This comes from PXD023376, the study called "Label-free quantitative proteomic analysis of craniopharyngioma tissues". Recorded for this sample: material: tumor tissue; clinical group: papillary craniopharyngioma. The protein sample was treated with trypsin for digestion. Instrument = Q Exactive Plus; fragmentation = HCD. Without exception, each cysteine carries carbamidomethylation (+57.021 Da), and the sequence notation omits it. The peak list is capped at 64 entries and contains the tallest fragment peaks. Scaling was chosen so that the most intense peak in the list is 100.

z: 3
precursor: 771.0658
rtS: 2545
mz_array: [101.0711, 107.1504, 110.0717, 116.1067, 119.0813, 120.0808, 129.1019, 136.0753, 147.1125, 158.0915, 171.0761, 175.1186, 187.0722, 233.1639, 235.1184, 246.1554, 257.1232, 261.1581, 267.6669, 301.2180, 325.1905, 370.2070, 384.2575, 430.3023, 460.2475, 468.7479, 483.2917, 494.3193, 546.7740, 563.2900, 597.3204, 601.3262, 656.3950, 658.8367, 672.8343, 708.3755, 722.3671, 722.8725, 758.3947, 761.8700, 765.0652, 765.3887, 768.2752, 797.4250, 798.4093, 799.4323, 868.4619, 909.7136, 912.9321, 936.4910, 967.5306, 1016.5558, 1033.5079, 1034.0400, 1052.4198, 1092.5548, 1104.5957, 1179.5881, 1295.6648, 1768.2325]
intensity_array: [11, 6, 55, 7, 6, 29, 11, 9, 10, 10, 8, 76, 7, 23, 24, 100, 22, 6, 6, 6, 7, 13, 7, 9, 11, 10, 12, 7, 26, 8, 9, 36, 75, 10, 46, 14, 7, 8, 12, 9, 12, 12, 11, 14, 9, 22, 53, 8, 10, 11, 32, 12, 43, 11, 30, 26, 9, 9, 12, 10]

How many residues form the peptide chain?
21 residues.

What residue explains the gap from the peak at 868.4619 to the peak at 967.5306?
For a gap of 99.0687, the match is valine (V), with residue mass 99.0684.

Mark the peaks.
y1 +R 175.1186, y2 +A 246.1554, y4 +VD 460.2475, y5 +H 597.3204, y7 +LS 797.4250, y8 +A 868.4619, y9 +V 967.5306, y10 +H 1104.5957, y11++ +P 601.3262, b7 799.4323, b8 +H 936.4910, b8++ 468.7479, b12++ 672.8343, b13++ +V 722.3671, b19++ 1033.5079, y1-NH3 158.0915, b10-H2O 1092.5548, b10-H2O++ 546.7740, prec-H2O+++ 765.0652, prec-NH3+++ 765.3887, int(DA) 187.0722, int(PH) 235.1184, immonium H 110.0717, b13++ 13C 722.8725

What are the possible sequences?
- LDRDSLVHSSPHVALSHVDAR (confidence 0.99)

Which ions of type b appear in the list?
b7, b8, b12, b13 and b19.